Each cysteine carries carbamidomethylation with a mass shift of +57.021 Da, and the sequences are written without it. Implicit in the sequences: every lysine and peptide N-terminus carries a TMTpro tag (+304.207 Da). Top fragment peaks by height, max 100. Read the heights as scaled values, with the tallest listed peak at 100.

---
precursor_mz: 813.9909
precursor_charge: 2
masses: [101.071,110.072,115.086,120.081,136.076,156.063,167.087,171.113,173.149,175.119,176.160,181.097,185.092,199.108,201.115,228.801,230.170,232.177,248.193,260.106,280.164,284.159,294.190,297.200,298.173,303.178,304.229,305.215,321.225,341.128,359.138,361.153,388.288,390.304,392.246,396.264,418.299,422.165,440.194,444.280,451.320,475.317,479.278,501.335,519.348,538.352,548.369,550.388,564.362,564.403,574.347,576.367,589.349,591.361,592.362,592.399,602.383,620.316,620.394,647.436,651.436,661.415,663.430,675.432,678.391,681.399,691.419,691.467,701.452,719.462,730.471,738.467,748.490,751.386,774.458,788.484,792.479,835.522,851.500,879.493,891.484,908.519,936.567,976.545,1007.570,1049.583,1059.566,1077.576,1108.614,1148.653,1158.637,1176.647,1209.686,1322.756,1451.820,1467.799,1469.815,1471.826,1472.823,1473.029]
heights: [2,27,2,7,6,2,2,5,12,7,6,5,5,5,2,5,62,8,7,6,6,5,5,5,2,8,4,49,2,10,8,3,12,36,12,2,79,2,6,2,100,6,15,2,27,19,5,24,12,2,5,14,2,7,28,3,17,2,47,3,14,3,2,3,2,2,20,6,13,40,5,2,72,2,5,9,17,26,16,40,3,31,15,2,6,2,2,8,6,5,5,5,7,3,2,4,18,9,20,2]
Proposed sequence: LTTVCPTVK
Probability: 99%
Theoretical neutral mass: 1625.9672 Da | Precursor mass error: +0.1 ppm | Matched intensity: 55% | Bond coverage: 8 of 8 | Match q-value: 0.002 | Organism: Homo sapiens
Identified fragments:
| m/z | ion |
|---|---|
| 171.113 | internal PT-CO |
| 181.097 | internal PT-H2O |
| 199.108 | internal PT |
| 260.106 | internal VC |
| 280.164 | internal PTV-H2O |
| 298.173 | internal PTV |
| 305.215 | cleaved tag |
| 341.128 | internal CPT-H2O |
| 359.138 | internal CPT |
| 361.153 | internal TVC |
| 390.304 | a1 |
| 418.299 | b1 |
| 451.320 | y1 |
| 501.335 | b2-H2O |
| 519.348 | b2 |
| 550.388 | y2 |
| 592.399 | a3 |
| 602.383 | b3-H2O |
| 620.394 | b3 |
| 651.436 | y3 |
| 691.467 | a4 |
| 701.452 | b4-H2O |
| 719.462 | b4 |
| 730.471 | y4-H2O |
| 748.490 | y4 |
| 851.500 | a5 |
| 879.493 | b5 |
| 891.484 | y5-NH3 |
| 908.519 | y5 |
| 976.545 | b6 |
| 1209.686 | y8 |

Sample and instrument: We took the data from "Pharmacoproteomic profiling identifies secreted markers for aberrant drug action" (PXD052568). The sample material stems from Homo sapiens. Secretome or cell samples prepared by SP3 with trypsin/LysC digestion, TMT or TMTpro labelling, and high-pH reversed-phase fractionation. Nano-LC C18 (50 cm) separation, data-dependent HCD on Q Exactive or Orbitrap Fusion Lumos. Experimental condition: strain: HepaRG. Protein digestion was performed with trypsin.